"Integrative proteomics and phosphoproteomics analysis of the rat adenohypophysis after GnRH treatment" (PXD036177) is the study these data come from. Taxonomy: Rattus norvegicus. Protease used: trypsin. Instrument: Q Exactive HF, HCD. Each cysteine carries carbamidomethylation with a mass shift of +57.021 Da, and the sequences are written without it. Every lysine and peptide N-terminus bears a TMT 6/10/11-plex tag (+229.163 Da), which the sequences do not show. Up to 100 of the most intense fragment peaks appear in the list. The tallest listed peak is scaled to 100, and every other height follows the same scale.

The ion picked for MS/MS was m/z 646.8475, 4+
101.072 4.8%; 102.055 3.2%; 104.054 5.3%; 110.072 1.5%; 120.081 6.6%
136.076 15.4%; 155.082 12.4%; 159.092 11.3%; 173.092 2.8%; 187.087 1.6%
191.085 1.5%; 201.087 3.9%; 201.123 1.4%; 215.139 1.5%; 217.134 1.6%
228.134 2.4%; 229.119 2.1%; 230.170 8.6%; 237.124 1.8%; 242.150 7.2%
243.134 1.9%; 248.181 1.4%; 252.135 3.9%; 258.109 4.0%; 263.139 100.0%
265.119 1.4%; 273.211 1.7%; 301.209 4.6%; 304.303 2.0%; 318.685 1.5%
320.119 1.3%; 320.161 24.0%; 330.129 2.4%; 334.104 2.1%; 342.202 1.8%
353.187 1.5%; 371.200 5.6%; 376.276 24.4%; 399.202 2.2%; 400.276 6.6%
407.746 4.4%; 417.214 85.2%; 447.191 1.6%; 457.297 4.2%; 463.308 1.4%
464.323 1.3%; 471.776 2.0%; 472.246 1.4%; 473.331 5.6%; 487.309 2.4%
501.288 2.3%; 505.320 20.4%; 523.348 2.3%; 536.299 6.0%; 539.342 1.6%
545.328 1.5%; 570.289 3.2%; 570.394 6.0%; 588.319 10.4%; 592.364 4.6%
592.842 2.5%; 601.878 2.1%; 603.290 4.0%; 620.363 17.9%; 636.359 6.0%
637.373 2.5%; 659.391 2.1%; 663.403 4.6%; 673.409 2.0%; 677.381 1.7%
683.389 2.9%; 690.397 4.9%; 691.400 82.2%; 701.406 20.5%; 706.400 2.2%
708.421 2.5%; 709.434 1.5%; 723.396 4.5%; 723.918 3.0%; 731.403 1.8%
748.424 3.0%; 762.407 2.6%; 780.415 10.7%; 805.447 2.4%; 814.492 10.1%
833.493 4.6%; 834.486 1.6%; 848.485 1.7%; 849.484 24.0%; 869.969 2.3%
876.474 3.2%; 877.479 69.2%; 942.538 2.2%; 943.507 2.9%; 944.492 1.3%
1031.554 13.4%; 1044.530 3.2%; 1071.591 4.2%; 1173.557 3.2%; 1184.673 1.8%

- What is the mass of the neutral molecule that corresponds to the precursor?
  2583.361 Da, obtained as 4 × (m/z − 1.00728).

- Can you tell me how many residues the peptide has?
  A total of 19 residues.

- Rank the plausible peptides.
  EAASILQELQVETYGSMEK, probability 0.99

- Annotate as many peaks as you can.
  m/z 101.072: imm(Q)
m/z 102.055: imm(E)
m/z 104.054: imm(M)
m/z 136.076: imm(Y)
m/z 230.170: cleaved tag
m/z 318.685: y3++
m/z 376.276: y1+
m/z 472.246: y6++
m/z 487.309: y2-H2O+
m/z 501.288: b3+
m/z 505.320: y2+
m/z 588.319: b4+
m/z 636.359: y3+
m/z 673.409: a5+
m/z 683.389: b5-H2O+
m/z 701.406: b5+
m/z 723.396: y4+
m/z 762.407: y5-H2O+
m/z 780.415: y5+
m/z 814.492: b6+
m/z 942.538: b7+
m/z 1044.530: y7+
m/z 1071.591: b8+
m/z 1173.557: y8+
m/z 1184.673: b9+

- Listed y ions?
  y1, y2, y3, y4, y5, y6, y7 and y8.